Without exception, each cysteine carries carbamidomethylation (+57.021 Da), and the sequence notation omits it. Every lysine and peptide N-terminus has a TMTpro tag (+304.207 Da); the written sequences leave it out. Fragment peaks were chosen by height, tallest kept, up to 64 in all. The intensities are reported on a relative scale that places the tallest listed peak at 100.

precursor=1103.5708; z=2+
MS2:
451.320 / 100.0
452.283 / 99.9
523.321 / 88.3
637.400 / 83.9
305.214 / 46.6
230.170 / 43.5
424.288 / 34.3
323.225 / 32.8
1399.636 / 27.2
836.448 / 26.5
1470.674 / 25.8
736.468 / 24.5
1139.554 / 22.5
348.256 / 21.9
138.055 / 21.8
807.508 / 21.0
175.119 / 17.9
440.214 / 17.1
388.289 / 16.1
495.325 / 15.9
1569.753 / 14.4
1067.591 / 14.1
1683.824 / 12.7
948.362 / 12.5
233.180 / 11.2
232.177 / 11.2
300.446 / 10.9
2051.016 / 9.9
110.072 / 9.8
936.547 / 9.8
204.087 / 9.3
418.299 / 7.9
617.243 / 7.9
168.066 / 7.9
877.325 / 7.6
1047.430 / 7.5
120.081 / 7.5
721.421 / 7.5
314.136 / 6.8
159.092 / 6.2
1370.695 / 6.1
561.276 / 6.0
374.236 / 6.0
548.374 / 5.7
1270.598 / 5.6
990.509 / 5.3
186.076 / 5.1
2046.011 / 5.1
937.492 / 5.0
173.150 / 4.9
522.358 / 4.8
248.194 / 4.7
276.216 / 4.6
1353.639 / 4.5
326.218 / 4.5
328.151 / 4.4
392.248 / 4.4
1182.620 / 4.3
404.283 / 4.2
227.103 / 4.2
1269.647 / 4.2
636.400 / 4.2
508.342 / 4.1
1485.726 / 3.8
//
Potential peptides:
1. FAPTDTSDMEAVWK (confidence 99%)
Calculated monoisotopic mass: 2205.1273 Da
Share of listed intensity explained: 67%
Bond coverage: 12 of 13
Protein match: Vesicle-associated membrane protein-associated protein B/C (VAPB, O95292)
Residues the ladder does not order: P3-T4
Peak assignments: 120.08 [F immonium], 159.09 [W immonium], 305.21 [intact tag], 314.14 [internal PTD], 424.29 [a(1)], 451.32 [y(1)], 452.28 [b(1)], 495.33 [a(2)], 523.32 [b(2)], 617.24 [internal PTDTSD], 637.40 [y(2)], 721.42 [b(4)], 736.47 [y(3)], 807.51 [y(4)], 836.45 [b(5)], 936.55 [y(5)], 937.49 [b(6)], 1067.59 [y(6)], 1139.55 [b(8)], 1182.62 [y(7)], 1269.65 [y(8)], 1270.60 [b(9)], 1370.70 [y(9)], 1399.64 [b(10)], 1470.67 [b(11)], 1485.73 [y(10)], 1569.75 [b(12)], 1683.82 [y(12)]

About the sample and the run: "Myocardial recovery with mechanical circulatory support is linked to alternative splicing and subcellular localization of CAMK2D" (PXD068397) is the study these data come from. Organism: Homo sapiens. Protease: trypsin. The experiment used Q Exactive HF-X as its mass spectrometer. Note that fragments of known charge are reported as if singly charged.